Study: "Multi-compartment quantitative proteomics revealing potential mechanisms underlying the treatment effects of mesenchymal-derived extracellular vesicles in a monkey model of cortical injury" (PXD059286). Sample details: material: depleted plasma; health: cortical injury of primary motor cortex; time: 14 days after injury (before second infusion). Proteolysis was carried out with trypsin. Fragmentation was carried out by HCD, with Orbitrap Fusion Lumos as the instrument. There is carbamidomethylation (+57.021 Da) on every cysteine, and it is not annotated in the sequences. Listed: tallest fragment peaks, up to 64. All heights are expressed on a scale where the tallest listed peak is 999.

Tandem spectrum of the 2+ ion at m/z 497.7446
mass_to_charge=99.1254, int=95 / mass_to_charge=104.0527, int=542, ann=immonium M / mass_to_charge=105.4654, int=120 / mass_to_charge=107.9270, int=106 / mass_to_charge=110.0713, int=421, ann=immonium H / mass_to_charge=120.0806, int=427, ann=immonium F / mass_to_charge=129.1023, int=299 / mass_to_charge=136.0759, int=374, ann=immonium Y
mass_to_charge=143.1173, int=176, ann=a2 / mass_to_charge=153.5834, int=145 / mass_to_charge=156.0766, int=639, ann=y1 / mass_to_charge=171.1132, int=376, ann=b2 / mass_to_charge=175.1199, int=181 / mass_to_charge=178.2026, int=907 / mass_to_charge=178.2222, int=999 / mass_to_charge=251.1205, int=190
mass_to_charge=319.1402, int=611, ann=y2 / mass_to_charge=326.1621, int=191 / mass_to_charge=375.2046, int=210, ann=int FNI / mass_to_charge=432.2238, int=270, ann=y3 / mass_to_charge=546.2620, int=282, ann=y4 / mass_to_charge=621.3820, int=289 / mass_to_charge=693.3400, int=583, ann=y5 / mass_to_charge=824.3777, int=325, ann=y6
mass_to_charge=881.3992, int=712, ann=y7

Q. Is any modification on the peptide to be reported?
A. None to report.

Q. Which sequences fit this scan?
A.
* LGMFNIYH, probability 99%

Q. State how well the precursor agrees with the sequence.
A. With a calculated m/z of 497.7444, the error comes to +0.4 ppm.